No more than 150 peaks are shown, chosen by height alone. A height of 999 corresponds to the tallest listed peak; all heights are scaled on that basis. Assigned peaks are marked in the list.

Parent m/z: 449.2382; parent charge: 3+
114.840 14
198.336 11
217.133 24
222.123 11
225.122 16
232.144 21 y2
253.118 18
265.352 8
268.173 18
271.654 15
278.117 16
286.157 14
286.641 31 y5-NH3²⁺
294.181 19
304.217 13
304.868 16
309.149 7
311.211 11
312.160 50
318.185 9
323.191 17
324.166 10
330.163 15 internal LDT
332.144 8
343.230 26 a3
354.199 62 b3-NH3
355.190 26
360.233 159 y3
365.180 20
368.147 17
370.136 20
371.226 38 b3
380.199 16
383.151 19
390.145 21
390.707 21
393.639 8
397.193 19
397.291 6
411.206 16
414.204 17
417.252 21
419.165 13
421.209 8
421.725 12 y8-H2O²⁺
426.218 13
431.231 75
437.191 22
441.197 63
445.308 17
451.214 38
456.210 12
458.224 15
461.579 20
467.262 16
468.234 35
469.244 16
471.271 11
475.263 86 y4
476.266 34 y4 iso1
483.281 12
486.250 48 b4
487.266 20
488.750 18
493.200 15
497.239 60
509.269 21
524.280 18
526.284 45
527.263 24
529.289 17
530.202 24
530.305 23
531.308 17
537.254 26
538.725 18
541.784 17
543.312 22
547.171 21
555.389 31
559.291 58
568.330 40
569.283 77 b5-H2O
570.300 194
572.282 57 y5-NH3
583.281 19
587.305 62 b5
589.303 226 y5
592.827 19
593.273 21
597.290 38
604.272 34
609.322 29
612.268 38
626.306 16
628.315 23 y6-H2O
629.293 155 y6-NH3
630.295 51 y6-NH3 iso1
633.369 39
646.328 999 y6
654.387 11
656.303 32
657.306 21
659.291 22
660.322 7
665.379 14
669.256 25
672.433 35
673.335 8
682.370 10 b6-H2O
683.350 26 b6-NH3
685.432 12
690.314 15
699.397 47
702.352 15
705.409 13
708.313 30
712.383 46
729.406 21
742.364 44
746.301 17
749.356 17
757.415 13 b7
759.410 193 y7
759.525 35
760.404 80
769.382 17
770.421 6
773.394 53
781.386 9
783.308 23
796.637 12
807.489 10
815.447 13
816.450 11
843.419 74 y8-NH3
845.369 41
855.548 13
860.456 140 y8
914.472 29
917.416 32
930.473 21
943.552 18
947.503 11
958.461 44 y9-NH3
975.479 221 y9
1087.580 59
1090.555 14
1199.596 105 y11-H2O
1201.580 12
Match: KQ[+0.9840]LDTLGNDKGR (confidence 0.70)
Neutral mass: 1344.693 Da

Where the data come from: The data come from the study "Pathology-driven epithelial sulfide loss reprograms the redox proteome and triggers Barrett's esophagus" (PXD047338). Species of origin: Homo sapiens. Sample details: material: esophageal biopsy. Peptides were produced with trypsin as the protease. Measurements were performed with timsTOF Pro 2 as the instrument.